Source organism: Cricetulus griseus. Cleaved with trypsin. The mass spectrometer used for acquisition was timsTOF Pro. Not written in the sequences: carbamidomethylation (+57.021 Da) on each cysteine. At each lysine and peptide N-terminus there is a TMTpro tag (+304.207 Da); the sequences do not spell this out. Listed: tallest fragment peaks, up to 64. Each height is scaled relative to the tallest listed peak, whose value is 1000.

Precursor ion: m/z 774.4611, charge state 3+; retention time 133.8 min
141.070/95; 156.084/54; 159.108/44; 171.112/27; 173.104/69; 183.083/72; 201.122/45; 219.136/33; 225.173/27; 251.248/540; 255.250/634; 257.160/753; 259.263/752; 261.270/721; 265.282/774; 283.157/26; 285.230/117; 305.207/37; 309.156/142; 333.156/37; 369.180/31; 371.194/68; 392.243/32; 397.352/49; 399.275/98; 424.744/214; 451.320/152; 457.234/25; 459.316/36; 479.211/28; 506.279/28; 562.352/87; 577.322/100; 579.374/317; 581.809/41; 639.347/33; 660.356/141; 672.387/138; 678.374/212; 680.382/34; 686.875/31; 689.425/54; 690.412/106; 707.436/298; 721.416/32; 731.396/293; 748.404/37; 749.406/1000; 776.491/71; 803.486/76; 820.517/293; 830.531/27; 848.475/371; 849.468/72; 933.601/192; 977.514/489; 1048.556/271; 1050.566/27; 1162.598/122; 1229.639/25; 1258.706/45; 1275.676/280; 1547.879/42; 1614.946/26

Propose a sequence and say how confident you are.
{"SNATAVEANILLLQQK": 0.99}

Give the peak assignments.
int AV 171.112 | b1 392.243 | y1 451.320 | b2 506.279 | y2-NH3 562.352 | b3 577.322 | y2 579.374 | b4-H2O 660.356 | b4 678.374 | y3-H2O 689.425 | y3-NH3 690.412 | y3 707.436 | a5 721.416 | b5-H2O 731.396 | b5 749.406 | y4-NH3 803.486 | y4 820.517 | b6 848.475 | y5 933.601 | b7 977.514 | b8 1048.556 | b9 1162.598 | b10 1275.676 | b13 1614.946

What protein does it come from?
DNA-directed RNA polymerase (I79_009193, G3HF40), residues 178 to 193 (other genes whose proteins hold it: 2).